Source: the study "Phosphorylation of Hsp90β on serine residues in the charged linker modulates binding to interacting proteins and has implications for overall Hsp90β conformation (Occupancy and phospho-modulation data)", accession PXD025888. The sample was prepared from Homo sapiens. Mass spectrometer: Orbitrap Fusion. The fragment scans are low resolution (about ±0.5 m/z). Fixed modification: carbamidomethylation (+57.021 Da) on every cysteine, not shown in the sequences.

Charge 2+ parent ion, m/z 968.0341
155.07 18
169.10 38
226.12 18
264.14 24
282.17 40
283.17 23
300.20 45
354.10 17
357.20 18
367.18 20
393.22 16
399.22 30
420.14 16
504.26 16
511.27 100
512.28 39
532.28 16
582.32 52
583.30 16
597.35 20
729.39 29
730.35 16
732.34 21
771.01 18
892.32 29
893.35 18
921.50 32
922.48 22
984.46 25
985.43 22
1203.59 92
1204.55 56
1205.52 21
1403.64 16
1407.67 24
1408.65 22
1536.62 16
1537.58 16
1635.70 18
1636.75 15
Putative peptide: unknown
Precursor neutral mass: 1934.054 Da